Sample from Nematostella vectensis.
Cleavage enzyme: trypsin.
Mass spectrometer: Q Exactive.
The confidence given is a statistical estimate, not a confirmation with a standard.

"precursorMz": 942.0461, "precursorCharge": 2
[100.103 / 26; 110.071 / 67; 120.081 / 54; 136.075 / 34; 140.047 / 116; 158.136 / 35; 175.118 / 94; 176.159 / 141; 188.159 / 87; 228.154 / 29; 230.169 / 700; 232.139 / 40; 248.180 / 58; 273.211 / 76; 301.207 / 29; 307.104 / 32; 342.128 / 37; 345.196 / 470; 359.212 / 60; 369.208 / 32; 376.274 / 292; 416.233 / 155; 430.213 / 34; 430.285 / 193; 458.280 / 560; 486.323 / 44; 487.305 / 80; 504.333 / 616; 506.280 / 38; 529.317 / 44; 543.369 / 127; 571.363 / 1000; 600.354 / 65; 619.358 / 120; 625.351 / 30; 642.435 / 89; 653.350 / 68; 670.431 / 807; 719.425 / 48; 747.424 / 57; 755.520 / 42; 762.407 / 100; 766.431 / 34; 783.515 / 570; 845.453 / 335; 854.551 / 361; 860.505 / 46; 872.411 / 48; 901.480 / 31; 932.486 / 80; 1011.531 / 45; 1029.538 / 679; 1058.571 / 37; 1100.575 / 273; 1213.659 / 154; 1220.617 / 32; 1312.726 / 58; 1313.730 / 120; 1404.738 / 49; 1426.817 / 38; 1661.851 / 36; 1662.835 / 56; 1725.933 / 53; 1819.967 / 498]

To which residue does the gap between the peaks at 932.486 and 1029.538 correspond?
Observed 97.052, residue mass 97.053, matched to proline (P).

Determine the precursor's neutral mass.
Computed: 1882.078 Da. Method: (m/z − 1.00728) × 2.

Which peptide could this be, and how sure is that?
(tmt)-DLLVLAPSPEDQK(tmt)
P(correct): 99%
Other contenders: none

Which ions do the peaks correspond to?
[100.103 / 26 [?]; 110.071 / 67 [?]; 120.081 / 54 [?]; 136.075 / 34 [?]; 140.047 / 116 [?]; 158.136 / 35 [?]; 175.118 / 94 [?]; 176.159 / 141 [?]; 188.159 / 87 [?]; 228.154 / 29 [?]; 230.169 / 700 [cleaved tag]; 232.139 / 40 [?]; 248.180 / 58 [?]; 273.211 / 76 [?]; 301.207 / 29 [?]; 307.104 / 32 [?]; 342.128 / 37 [int(PED)]; 345.196 / 470 [b1]; 359.212 / 60 [?]; 369.208 / 32 [?]; 376.274 / 292 [y1]; 416.233 / 155 [?]; 430.213 / 34 [?]; 430.285 / 193 [a2]; 458.280 / 560 [b2]; 486.323 / 44 [y2-H2O]; 487.305 / 80 [y2-NH3]; 504.333 / 616 [y2]; 506.280 / 38 [?]; 529.317 / 44 [?]; 543.369 / 127 [a3]; 571.363 / 1000 [b3]; 600.354 / 65 [?]; 619.358 / 120 [y3]; 625.351 / 30 [?]; 642.435 / 89 [a4]; 653.350 / 68 [?]; 670.431 / 807 [b4]; 719.425 / 48 [?]; 747.424 / 57 [?]; 755.520 / 42 [a5]; 762.407 / 100 [?]; 766.431 / 34 [?]; 783.515 / 570 [b5]; 845.453 / 335 [y5]; 854.551 / 361 [b6]; 860.505 / 46 [?]; 872.411 / 48 [?]; 901.480 / 31 [?]; 932.486 / 80 [y6]; 1011.531 / 45 [y7-H2O]; 1029.538 / 679 [y7]; 1058.571 / 37 [?]; 1100.575 / 273 [y8]; 1213.659 / 154 [y9]; 1220.617 / 32 [?]; 1312.726 / 58 [y10]; 1313.730 / 120 [?]; 1404.738 / 49 [?]; 1426.817 / 38 [?]; 1661.851 / 36 [?]; 1662.835 / 56 [?]; 1725.933 / 53 [?]; 1819.967 / 498 [?]]

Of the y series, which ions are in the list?
y1, y2, y3, y5, y6, y7, y8, y9 and y10.

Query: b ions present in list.
b1, b2, b3, b4, b5 and b6.

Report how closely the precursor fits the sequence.
From the calculated m/z, 942.0481, an error of -2.2 ppm follows.

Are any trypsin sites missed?
No, none.